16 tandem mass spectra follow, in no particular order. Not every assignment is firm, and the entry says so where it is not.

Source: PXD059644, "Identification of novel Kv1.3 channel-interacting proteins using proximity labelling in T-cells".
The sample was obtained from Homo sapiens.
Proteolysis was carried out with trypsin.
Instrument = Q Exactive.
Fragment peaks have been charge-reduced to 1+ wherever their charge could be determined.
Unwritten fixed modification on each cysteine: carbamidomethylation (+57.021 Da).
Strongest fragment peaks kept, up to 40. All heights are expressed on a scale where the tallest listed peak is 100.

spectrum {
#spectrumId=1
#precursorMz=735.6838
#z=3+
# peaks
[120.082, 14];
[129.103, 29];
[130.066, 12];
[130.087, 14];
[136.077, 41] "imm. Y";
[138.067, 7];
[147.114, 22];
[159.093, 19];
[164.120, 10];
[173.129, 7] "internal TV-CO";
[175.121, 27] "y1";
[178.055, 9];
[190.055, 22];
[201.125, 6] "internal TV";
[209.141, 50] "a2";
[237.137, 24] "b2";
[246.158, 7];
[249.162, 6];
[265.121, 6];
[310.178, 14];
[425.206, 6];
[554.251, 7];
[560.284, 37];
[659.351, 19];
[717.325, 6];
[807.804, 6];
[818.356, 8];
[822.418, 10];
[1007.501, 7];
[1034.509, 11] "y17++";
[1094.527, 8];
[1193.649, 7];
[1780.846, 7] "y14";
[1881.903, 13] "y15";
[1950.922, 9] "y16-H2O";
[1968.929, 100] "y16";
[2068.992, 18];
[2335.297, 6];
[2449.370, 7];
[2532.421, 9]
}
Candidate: HVSTAEETVQEEEREIYR
Confidence: probable, 90%
Also possible: none in contention

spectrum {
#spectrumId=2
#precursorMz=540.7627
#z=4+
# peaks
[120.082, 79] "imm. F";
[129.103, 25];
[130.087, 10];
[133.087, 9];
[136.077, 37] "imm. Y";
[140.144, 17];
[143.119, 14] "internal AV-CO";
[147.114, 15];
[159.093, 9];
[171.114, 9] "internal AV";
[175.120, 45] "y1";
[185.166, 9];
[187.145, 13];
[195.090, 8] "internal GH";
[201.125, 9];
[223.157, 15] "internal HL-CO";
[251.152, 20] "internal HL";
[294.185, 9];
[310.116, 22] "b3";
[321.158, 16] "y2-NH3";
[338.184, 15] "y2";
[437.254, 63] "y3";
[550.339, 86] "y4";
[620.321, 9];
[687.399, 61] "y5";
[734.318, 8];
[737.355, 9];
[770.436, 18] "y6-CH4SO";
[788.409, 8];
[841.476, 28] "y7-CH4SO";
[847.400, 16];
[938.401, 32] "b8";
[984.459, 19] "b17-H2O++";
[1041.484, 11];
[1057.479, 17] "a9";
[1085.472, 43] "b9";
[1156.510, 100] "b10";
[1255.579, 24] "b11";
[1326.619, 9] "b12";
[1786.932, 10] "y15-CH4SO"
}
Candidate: DGHLDRDEFAVAM(ox)HLVYR
Confidence: secure, 99%
Also possible: none in contention

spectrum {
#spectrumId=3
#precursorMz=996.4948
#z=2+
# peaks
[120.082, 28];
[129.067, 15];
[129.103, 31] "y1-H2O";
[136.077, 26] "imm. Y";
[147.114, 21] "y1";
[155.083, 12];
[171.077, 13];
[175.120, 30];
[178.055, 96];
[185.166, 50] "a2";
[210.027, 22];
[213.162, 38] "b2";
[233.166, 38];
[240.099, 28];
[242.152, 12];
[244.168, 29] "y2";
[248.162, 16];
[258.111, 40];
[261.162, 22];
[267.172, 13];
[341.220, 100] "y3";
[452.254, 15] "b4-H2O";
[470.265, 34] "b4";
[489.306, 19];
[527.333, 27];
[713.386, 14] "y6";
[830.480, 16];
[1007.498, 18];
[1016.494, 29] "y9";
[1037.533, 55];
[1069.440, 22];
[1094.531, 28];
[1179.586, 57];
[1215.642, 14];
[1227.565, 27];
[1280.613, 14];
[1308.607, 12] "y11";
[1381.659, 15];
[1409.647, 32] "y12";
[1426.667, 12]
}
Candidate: LVEQLTEYSTDKDEPPK
Confidence: secure, 99%
Also possible: none in contention

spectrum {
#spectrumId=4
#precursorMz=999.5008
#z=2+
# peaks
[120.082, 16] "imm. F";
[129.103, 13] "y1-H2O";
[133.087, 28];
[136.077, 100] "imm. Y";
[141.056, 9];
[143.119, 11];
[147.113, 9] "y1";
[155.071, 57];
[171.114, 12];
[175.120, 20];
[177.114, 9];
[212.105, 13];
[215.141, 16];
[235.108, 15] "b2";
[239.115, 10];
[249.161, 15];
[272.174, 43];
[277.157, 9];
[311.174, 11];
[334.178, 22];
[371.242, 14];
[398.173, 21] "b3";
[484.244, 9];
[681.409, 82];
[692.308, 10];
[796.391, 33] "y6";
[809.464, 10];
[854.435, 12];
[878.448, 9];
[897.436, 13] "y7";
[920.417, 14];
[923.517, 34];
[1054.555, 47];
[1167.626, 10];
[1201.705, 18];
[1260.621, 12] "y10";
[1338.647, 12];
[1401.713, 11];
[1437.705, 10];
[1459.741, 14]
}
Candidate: YAYIQVTYVTPFFEEK
Confidence: probable, 90%
Also possible: none in contention

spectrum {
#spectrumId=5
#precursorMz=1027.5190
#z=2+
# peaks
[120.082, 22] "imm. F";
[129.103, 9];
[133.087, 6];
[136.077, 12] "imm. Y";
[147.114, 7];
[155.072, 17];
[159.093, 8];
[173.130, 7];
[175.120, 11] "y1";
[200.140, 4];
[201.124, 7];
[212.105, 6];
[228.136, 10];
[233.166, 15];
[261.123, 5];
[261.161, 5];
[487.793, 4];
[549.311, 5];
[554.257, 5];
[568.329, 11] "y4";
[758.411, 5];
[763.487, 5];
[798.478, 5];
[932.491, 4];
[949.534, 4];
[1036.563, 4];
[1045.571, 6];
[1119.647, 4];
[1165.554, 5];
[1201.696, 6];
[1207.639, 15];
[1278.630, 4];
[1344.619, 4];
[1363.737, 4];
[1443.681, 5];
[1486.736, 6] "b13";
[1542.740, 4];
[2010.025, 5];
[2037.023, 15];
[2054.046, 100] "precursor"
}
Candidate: REYEIPSNLTPADVFFR
Confidence: uncertain, 60%
Also possible: none in contention

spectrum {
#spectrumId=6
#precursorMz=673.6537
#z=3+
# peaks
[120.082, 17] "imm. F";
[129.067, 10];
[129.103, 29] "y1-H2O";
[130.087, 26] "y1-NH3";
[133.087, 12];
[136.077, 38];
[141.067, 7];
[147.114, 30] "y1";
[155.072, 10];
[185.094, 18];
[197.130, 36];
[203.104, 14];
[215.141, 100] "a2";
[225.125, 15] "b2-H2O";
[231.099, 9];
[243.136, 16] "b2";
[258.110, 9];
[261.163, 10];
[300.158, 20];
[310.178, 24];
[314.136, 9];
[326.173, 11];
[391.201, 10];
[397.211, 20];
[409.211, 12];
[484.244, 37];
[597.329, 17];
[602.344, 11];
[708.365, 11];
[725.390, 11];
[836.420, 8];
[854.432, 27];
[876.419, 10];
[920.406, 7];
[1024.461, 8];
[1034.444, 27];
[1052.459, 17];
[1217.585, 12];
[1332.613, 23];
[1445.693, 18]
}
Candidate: EIAAFCAHVSELDLSDNK
Confidence: uncertain, 60%
Also possible: none in contention

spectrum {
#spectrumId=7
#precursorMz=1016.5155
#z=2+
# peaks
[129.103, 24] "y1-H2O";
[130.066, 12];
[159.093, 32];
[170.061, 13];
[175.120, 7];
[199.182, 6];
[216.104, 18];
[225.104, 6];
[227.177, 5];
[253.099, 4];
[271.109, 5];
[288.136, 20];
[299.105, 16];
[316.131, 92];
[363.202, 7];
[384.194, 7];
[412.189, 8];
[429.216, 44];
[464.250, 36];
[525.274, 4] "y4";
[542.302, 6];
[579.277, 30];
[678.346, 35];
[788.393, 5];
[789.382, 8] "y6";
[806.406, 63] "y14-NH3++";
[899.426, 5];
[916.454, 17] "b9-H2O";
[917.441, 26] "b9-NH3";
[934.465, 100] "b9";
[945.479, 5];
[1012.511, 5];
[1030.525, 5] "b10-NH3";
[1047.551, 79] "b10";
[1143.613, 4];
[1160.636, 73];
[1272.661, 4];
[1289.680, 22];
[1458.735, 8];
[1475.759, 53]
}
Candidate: AFKGTDLSNLPVTYYSQK
Confidence: uncertain, 60%
Also possible: none in contention

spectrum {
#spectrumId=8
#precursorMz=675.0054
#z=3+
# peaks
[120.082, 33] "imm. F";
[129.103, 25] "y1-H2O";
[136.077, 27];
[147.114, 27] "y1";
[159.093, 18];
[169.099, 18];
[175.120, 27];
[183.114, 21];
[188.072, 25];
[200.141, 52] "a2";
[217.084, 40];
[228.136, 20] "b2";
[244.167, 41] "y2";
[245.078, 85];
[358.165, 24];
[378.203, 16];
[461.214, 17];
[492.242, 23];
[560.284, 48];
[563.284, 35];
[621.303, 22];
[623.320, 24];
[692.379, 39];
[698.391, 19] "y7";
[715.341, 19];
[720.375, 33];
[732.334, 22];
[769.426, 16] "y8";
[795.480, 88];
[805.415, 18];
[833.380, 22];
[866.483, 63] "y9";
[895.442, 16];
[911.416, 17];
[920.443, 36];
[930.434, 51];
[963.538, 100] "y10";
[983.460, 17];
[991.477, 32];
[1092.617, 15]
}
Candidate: NLFNNQGNASPPAGPSNVPK
Confidence: probable, 90%
Also possible: none in contention

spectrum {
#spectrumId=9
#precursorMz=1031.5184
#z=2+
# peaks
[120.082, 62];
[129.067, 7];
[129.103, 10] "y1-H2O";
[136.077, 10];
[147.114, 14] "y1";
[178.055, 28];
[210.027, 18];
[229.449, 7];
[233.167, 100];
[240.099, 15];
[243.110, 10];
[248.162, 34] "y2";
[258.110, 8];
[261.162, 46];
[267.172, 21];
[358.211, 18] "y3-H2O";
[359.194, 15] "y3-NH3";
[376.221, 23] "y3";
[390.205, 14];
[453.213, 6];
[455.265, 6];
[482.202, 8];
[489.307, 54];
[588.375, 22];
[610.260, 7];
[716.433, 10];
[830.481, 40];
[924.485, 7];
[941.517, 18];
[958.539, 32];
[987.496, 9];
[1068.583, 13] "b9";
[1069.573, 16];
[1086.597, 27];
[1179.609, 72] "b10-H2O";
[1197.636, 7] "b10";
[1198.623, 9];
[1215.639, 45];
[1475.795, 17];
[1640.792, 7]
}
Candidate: LENRKDIAQEMLMNQTK
Confidence: probable, 90%
Also possible: none in contention

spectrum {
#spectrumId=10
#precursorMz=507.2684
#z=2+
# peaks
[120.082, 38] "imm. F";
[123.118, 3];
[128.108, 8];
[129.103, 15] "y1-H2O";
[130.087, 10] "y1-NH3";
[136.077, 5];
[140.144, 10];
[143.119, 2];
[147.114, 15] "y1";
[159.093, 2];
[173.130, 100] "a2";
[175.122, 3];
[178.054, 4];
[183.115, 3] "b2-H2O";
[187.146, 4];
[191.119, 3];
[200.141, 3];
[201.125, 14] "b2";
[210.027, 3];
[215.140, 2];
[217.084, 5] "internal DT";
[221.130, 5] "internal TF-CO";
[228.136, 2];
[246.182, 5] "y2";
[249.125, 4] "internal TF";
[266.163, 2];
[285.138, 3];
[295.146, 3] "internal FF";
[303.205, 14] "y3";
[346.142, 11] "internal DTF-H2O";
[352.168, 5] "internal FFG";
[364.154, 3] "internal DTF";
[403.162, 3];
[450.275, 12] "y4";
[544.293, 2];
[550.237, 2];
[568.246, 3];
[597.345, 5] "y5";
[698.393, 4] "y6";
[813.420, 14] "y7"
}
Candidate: SIDTFFGVK
Confidence: secure, 99%
Also possible: none in contention

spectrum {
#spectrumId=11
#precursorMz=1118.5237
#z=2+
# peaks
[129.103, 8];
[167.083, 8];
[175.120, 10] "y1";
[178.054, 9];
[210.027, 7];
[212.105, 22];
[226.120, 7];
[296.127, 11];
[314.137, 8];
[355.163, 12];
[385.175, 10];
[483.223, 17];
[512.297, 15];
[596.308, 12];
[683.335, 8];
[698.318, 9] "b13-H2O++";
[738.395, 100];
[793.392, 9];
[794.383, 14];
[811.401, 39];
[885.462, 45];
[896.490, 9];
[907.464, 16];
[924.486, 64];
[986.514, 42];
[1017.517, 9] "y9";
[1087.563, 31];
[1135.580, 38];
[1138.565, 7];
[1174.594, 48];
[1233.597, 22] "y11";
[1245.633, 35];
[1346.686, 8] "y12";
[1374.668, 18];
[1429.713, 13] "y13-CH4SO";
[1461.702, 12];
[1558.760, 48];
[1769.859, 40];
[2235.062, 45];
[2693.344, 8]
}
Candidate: LDETGNLM(ox)ISEGHFASETIR
Confidence: uncertain, 60%
Also possible: none in contention

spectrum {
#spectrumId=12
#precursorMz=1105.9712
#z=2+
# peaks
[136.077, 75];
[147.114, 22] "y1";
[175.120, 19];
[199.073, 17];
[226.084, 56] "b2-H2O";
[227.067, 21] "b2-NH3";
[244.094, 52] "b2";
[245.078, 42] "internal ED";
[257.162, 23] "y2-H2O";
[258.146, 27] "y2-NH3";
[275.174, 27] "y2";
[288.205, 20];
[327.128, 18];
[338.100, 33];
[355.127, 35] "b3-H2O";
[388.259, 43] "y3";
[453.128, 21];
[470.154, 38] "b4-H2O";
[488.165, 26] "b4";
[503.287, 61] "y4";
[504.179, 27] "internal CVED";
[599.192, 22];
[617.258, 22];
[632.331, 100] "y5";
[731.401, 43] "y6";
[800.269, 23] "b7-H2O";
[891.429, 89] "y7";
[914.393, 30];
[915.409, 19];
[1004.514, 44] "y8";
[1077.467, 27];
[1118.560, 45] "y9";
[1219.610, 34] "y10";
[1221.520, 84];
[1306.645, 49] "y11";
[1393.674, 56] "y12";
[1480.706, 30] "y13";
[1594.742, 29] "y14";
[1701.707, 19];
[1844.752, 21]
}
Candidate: ENEDENSSSTNLCVEDLQK
Confidence: secure, 99%
Also possible: none in contention

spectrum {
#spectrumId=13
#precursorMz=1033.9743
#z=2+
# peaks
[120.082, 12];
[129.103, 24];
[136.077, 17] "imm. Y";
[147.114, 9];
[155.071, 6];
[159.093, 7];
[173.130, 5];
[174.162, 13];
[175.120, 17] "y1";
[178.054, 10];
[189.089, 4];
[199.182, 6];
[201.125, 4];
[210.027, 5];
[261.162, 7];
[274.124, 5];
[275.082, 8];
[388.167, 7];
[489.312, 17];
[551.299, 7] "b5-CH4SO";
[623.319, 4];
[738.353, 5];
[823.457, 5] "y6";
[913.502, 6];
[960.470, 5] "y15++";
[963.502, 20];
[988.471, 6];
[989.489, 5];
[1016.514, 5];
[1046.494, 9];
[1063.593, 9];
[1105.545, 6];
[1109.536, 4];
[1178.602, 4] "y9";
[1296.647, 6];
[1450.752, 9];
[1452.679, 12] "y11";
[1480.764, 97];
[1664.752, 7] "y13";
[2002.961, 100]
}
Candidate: M(ox)VRPDNCPEELYQLMR
Confidence: probable, 90%
Also possible: none in contention

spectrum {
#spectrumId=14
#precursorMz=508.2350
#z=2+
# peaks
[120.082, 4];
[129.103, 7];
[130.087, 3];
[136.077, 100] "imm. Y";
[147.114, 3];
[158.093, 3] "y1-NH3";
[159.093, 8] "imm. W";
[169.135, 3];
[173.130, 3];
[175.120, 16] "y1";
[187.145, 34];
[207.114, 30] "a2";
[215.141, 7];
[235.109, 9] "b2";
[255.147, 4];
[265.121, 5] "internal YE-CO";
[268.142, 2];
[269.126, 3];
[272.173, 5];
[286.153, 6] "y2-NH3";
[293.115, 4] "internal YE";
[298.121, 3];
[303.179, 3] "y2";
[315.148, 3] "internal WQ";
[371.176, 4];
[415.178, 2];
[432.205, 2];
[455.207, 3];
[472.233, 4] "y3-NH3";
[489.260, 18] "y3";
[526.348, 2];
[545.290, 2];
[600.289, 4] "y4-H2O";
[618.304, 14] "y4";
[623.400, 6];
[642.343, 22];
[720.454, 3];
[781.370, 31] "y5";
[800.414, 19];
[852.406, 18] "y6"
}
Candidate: YAYEWQR
Confidence: secure, 99%
Also possible: none in contention

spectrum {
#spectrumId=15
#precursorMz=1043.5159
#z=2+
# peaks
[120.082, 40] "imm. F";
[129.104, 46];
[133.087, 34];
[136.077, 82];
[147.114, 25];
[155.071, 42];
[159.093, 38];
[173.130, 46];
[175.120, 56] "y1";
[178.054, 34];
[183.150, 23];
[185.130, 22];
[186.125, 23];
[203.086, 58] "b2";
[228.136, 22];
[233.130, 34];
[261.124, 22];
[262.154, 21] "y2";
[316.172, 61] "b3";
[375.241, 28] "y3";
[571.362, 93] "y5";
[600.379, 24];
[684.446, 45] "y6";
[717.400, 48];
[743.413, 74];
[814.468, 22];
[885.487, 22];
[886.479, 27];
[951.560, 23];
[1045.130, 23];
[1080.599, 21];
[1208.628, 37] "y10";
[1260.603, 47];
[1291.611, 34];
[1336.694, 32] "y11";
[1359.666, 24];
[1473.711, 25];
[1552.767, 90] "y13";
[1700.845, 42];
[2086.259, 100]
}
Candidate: MALAFSEQEEHELPVLSR
Confidence: secure, 99%
Also possible: none in contention

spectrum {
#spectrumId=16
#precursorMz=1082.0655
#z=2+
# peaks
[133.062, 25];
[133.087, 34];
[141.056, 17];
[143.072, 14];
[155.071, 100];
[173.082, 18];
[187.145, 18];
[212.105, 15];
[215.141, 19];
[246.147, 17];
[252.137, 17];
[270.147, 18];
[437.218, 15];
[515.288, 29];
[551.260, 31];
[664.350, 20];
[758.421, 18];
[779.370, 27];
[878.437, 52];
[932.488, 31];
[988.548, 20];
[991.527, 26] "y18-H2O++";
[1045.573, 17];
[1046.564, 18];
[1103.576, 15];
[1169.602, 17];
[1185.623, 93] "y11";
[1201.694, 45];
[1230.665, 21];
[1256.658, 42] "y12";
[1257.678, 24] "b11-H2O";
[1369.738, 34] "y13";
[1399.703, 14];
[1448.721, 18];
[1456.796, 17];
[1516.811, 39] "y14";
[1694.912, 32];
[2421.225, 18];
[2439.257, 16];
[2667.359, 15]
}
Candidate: YEQLLFLAPLSTSEEPLGR
Confidence: uncertain, 60%
Also possible: none in contention